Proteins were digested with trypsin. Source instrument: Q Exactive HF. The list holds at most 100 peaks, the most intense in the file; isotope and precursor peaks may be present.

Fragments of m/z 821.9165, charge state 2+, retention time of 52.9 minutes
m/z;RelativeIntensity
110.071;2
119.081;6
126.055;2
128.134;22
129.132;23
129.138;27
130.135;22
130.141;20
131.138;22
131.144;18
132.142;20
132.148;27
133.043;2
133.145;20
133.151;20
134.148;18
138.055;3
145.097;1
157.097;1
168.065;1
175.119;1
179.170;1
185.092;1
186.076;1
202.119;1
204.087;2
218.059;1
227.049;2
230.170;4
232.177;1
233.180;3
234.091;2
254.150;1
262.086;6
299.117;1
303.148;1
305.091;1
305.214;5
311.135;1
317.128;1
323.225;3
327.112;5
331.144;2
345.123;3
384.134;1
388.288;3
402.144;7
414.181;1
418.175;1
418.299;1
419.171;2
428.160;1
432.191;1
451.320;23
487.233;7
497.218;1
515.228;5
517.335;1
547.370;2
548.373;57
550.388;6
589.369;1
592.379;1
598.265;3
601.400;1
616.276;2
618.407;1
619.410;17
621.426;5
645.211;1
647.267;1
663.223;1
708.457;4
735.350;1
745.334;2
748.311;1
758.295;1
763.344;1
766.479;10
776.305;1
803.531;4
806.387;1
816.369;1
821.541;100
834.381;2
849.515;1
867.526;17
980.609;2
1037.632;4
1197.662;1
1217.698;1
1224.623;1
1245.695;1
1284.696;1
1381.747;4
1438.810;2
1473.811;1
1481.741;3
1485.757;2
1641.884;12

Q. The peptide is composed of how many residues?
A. The peptide is 12 residues long.

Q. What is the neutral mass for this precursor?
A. 1641.818 Da. Working: subtract the proton mass 1.00728 from the m/z, then multiply by 2.

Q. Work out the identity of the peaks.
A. 451.32 is y1 +K[TMTpro]; 548.37 is y2 +P; 619.41 is y3 +A; 766.48 is y4 +F; 867.53 is y5 +T; 980.61 is y6 +I; 1037.63 is y7 +G; 1197.66 is y8 +C[Carbamidomethyl]; 1284.70 is y9 +S; 1381.75 is y10 +P; 262.09 is b2 +TC[Carbamidomethyl]; 663.22 is b6; 776.31 is b7 +I; 601.40 is y3-H2O; 849.52 is y5-H2O; 428.16 is b4-H2O; 645.21 is b6-H2O; 758.30 is b7-H2O; 234.09 is a2; 331.14 is a3; 748.31 is a7; 157.10 is internal PS-CO; 185.09 is internal PS; 218.06 is internal C[Carbamidomethyl]G; 305.09 is internal SC[Carbamidomethyl]G; 327.11 is internal C[Carbamidomethyl]PS-H2O; 345.12 is internal C[Carbamidomethyl]PS; 402.14 is internal PSC[Carbamidomethyl]G; 418.18 is internal SC[Carbamidomethyl]GI; 432.19 is internal C[Carbamidomethyl]GIT; 515.23 is internal PSC[Carbamidomethyl]GI; 616.28 is internal PSC[Carbamidomethyl]GIT; 133.04 is immonium C(cam); 305.21 is tag ion; 128.13 is reporter ion; 129.13 is reporter ion; 129.14 is reporter ion; 130.14 is reporter ion; 130.14 is reporter ion; 131.14 is reporter ion; 131.14 is reporter ion; 132.14 is reporter ion; 132.15 is reporter ion; 133.15 is reporter ion; 133.15 is reporter ion; 134.15 is reporter ion

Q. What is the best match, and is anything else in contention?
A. TC[Carbamidomethyl]PSC[Carbamidomethyl]GITFAPK[TMTpro], 99%

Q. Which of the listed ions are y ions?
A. y1, y2, y3, y4, y5, y6, y7, y8, y9 and y10.

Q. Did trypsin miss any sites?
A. Missed sites: 0.